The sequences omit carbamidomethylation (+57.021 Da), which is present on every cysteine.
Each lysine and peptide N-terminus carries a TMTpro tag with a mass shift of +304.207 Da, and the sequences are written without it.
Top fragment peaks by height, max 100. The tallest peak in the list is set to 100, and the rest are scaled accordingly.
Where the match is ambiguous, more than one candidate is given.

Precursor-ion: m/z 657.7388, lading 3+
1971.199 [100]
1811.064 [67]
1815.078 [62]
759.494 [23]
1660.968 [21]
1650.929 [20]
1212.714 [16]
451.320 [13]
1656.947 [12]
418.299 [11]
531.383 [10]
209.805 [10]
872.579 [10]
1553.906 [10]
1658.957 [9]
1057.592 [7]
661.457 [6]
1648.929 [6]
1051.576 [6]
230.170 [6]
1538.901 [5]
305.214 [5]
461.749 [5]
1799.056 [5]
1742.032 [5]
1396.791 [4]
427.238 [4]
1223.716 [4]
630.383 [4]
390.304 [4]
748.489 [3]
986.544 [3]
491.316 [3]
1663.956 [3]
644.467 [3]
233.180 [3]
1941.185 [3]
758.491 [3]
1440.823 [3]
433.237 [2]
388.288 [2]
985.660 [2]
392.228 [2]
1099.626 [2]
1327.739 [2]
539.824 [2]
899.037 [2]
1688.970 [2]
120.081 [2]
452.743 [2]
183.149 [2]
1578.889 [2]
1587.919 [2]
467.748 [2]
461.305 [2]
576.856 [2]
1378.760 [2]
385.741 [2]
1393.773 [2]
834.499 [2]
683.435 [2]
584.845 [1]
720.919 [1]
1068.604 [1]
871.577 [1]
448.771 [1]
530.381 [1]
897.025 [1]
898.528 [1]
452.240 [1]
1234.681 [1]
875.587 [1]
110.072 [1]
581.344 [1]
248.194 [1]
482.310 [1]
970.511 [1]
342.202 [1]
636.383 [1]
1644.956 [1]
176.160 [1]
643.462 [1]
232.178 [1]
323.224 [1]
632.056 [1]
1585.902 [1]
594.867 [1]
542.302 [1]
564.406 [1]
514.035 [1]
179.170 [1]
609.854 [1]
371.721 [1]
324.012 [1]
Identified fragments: 305.214 whole tag, 342.202 ILD internal, 390.304 a(1), 418.299 b(1), 451.320 y(1), 531.383 b(2), 564.406 y(2), 644.467 b(3), 661.457 y(3), 720.919 y(10)²⁺, 748.489 y(4), 759.494 b(4), 872.579 b(5), 985.660 b(6), 986.544 y(6), 1099.626 y(7), 1212.714 y(8), 1223.716 b(8), 1327.739 y(9), 1440.823 y(10), 1553.906 y(11), 1971.199 parent
Candidates, best first:
1) IILDLISESPIK with a sodium ion in place of a proton (+21.982 Da); the site is not settled (confidence 90%)
Protein: Heterogeneous nuclear ribonucleoprotein K (HNRNPK, A0A9F2R018); Taxon: Python bivittatus; Measured neutral mass: 1970.195 Da

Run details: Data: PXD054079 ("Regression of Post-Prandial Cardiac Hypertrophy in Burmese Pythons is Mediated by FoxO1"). Species of origin: Python bivittatus. Enzyme: trypsin. Instrument used: Q Exactive HF-X. Processing: isotope clusters collapsed and converted to charge 1; other peaks left as measured.